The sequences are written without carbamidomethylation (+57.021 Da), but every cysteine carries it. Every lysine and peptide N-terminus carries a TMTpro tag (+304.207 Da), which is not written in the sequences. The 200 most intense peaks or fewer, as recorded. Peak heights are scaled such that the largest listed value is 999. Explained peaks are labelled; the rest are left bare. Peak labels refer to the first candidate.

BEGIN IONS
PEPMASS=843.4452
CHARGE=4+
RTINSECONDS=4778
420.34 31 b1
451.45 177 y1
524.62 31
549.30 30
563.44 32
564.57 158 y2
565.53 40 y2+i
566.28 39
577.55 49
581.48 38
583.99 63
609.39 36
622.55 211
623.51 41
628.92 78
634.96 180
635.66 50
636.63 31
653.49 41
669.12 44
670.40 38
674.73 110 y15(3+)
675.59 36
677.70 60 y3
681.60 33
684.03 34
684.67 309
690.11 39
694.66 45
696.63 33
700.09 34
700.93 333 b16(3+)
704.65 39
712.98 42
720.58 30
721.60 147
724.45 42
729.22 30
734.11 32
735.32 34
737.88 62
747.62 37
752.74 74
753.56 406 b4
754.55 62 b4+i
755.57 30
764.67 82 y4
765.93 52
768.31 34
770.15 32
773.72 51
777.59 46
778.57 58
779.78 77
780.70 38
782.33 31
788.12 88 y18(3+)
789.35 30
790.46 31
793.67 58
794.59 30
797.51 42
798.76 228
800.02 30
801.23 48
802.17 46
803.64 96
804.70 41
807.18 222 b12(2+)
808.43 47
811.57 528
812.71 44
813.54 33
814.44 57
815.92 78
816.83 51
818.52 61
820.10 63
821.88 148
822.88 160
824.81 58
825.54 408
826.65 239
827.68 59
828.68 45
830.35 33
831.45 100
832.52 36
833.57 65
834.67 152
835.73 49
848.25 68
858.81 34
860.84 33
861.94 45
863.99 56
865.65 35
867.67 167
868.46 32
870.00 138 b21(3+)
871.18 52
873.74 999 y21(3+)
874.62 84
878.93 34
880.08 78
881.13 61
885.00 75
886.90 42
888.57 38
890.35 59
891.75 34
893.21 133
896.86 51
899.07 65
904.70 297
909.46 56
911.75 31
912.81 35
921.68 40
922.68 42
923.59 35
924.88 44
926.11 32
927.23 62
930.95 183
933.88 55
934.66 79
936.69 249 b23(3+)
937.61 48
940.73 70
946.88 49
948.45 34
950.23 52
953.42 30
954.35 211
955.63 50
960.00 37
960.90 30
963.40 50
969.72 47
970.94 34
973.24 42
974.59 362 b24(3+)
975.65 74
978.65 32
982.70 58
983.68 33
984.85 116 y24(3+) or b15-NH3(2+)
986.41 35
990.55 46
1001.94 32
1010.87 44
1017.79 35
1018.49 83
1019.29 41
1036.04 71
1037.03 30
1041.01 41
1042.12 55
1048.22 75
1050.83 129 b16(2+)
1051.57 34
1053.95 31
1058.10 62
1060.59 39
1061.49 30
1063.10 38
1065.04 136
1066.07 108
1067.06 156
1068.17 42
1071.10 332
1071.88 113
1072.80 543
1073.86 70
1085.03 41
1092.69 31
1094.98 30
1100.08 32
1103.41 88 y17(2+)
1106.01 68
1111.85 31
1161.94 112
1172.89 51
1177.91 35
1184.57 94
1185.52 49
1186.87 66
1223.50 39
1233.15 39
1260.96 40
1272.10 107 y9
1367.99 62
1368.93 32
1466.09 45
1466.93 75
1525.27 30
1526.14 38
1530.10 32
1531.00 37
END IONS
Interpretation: DAFDAGERPSFDRDTDVHTVASLLK
Assignment confidence: 0.99
Other contenders: none
Modifications: only the fixed ones | Elemental formula: C135[13C]14H234N36[15N]4O48 | Explained intensity: 24% | Backbone bonds with an ion: 11 of 24 | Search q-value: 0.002 | Source protein: Rho GTPase-activating protein 25 (ARHGAP25, P42331) | Protein's organism: Homo sapiens | Order taken from the database: A2-D4, A5-E7, P9-S10, F11-D12, R13-D16, V17-A21

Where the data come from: The sample was taken from Homo sapiens. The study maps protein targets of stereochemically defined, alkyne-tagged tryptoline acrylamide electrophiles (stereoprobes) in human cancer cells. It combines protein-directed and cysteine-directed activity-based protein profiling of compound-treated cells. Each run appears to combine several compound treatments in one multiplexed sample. The sample: strain: Ramos; material: cells. The digestion used trypsin. The experiment used CID for fragmentation. Fragment m/z values are accurate only to about 0.5.